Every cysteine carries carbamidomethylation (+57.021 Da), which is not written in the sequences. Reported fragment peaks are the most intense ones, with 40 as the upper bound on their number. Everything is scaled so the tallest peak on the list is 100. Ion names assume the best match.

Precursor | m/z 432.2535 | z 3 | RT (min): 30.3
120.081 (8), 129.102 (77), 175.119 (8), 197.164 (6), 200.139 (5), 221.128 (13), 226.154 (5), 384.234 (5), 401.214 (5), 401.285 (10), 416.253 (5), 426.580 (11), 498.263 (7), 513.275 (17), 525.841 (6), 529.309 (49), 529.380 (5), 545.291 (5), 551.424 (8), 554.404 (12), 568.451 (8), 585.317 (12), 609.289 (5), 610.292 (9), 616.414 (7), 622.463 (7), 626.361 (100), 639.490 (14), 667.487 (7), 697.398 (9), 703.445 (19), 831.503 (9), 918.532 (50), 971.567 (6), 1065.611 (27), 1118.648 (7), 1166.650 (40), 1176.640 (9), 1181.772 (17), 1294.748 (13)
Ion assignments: 175.12 = y(1), 401.29 = y(3), 529.38 = y(4), 616.41 = y(5), 703.45 = y(6), 831.50 = y(7), 416.25 = y(7)++, 918.53 = y(8), 1065.61 = y(9), 1166.65 = y(10), 426.58 = precursor-NH3+++, 1294.75 = precursor, 120.08 = Imm-F
ID: KTFSQSSKLIR 99%
Modified residues: none
Molecular formula: C57H99N17O17
Calculated monoisotopic mass: 1293.7405 Da
Error: -1.4 ppm
Bond coverage: 9 of 10
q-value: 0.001
Organism: Homo sapiens
Measured neutral mass: 1293.739 Da
Order not fixed by the main ion series: none

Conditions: The analysed material came from Homo sapiens. Experimental condition: strain: Jurkat; material: cells; health: T-cell acute lymphoblastic leukemia; treatment: lysis with sodium deoxycholate; dose: 0.25% (w/v); extract: HLA class I immunoprecipitation (W6/32); fraction: pooled even fractions. Which protease was used? None; the peptides were measured undigested. The peptides were measured on Orbitrap Fusion Lumos.